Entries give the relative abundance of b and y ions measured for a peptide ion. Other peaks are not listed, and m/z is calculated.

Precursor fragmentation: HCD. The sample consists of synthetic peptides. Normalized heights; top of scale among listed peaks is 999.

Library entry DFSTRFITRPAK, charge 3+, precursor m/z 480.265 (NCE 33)
147.113 60 y1
218.150 10 y2
263.103 50 b2
315.203 20 y3
494.806 20 y8++
545.330 110 y9++
572.352 60 y5
588.846 999 y10++
607.283 20 b5
646.841 20 b11++
662.380 60 y11++
685.436 10 y6
754.352 10 b6
832.504 10 y7

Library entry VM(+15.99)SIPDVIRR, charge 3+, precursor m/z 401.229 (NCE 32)
175.119 180 y1
247.111 60 b2
272.190 420 y4++
329.703 20 y5++
331.220 20 y2
334.143 20 b3
378.230 999 y6++
434.772 100 y7++
444.304 20 y3
478.288 380 y8++
543.373 60 y4
551.805 170 y9++
658.399 30 y5
755.452 200 y6

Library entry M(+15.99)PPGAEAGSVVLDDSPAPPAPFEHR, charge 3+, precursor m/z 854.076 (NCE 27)
175.119 30 y1
245.095 90 b2
312.178 60 y2
342.148 20 b3
343.174 20 y5++
399.170 20 b4
427.219 30 y7++
441.220 10 y3
470.207 30 b5
475.746 999 y8++
559.791 130 y10++
599.249 40 b6
603.307 120 y11++
660.820 30 y12++
670.286 30 b7
685.342 130 y5
718.334 10 y13++
727.308 10 b8
756.379 20 y6
774.876 30 y14++
814.340 30 b9
824.410 30 y15++
853.432 130 y7
913.408 120 b10
917.460 10 y17++
945.971 30 y18++
950.484 490 y8
981.489 60 y19++
1012.477 130 b11
1021.521 70 y9
1046.011 60 y20++
1081.529 30 y21++
1110.040 70 y22++
1118.574 210 y10
1125.561 40 b12
1158.566 460 y23++
1205.606 50 y11
1207.093 60 y24++
1240.588 20 b13
1320.633 40 y12
1355.615 30 b14
1435.660 40 y13
1442.647 50 b15
1548.744 30 y14
1610.737 50 b17
1647.812 10 y15

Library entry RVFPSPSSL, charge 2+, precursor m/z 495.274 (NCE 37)
132.102 320 y1
219.134 380 y2
250.653 30 b4++
256.177 90 b2
294.169 10 b5++
306.166 30 y3
386.211 60 b7++
403.245 450 b3
490.251 20 y5
500.298 30 b4
587.330 999 b5
684.383 20 b6
771.415 180 b7
858.447 90 b8

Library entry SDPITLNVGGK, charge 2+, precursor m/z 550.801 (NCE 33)
147.113 60 y1
203.066 110 b2
204.134 30 y2
261.156 110 y3
294.179 30 y6++
300.119 110 b3
360.224 60 y4
413.203 20 b4
449.771 829 y9++
474.267 110 y5
514.251 10 b5
587.351 150 y6
688.399 999 y7
801.483 220 y8
898.536 200 y9

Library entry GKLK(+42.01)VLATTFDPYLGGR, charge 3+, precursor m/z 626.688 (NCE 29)
186.124 30 b2
232.140 10 y2
289.162 140 y3
331.685 370 y6++
341.237 10 b6++
376.755 20 b7++
389.198 40 y7++
402.246 160 y4
427.279 10 b8++
469.313 90 b4
565.309 130 y5
568.382 130 b5
662.362 999 y6
681.466 110 b6
752.503 150 b7
777.389 270 y7
853.551 70 b8
924.457 150 y8
954.598 60 b9
1025.505 50 y9
1101.667 10 b10
1126.553 20 y10
1216.694 40 b11

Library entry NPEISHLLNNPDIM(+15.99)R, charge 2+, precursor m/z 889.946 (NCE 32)
175.119 238 y1
212.103 999 b2
322.154 79 y2
341.146 931 b3
435.238 340 y3
454.230 307 b4
541.262 238 b5
619.819 216 y10++
647.318 318 y5
663.335 136 y11++
672.831 23 b12++
678.321 329 b6
719.877 125 y12++
761.361 182 y6
784.398 102 y13++
791.405 443 b7
832.925 284 y14++
875.404 363 y7
904.489 170 b8
988.488 500 y8
1018.532 114 b9
1101.572 329 y9
1132.575 159 b10
1238.631 238 y10
1325.663 488 y11
1344.654 91 b12
1438.747 148 y12
1567.790 34 y13

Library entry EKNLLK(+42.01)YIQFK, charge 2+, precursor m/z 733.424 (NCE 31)
147.113 180 y1
258.145 170 b2
294.181 519 y2
372.188 310 b3
422.240 430 y3
466.266 20 b7++
485.272 150 b4
491.292 20 y7++
535.324 390 y4
547.834 10 y8++
586.837 10 b9++
598.356 90 b5
604.856 20 y9++
668.903 250 y10++
698.387 739 y5
768.461 110 b6
868.493 999 y6
931.525 90 b7
981.577 849 y7
1044.609 100 b8
1094.661 450 y8
1172.667 60 b9
1208.704 679 y9
1319.736 30 b10

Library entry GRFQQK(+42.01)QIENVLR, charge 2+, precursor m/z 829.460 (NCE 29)
175.119 999 y1
214.130 100 b2
387.271 100 y3
501.314 709 y4
630.357 390 y5
636.328 190 b10++
685.862 500 b11++
743.441 180 y6
787.421 120 b6
800.950 180 y12++
871.500 180 y7
915.480 130 b7
1028.564 110 b8
1041.605 300 y8
1157.606 669 b9
1169.664 190 y9
1271.649 210 b10
1297.722 150 y10
1370.718 160 b11
1483.802 500 b12

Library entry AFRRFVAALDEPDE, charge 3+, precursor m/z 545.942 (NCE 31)
148.060 340 y1
263.087 40 y2
360.140 220 y3
424.748 10 b7++
460.267 30 b8++
516.809 80 b9++
574.322 819 b10++
638.844 999 b11++
687.370 30 b12++
744.883 470 b13++

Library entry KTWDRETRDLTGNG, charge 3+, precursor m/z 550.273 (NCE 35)
190.082 150 y2
230.150 32 b2
247.104 21 y3
348.151 21 y4
461.235 43 y5
531.256 107 b4
537.278 32 b8++
559.781 215 y10++
594.791 204 b9++
617.295 64 y11++
651.333 43 b10++
710.334 451 y12++
730.368 472 b12++
732.363 32 y7
760.858 999 y13++
787.390 215 b13++
816.400 32 b6
833.411 21 y8
962.454 11 y9

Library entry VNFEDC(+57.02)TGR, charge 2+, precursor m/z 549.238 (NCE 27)
175.119 10 y1
214.119 549 b2
232.140 50 y2
333.188 70 y3
361.187 90 b3
442.682 170 y7++
490.230 20 b4
493.219 150 y4
499.703 110 y8++
605.257 10 b5
608.246 549 y5
737.288 490 y6
866.335 10 b7
884.357 999 y7
998.400 210 y8

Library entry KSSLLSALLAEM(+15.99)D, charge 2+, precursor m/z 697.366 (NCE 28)
216.134 20 b2
281.080 999 y2
303.166 10 b3
400.747 30 b8++
410.123 320 y3
416.250 70 b4
457.289 80 b9++
481.160 380 y4
492.808 120 b10++
529.334 240 b5
557.329 140 b11++
594.244 280 y5
616.366 90 b6
630.847 80 b12++
687.404 180 b7
707.328 120 y6
778.365 50 y7
800.488 440 b8
865.397 80 y8
913.572 679 b9
978.481 30 y9
984.609 460 b10
1113.651 450 b11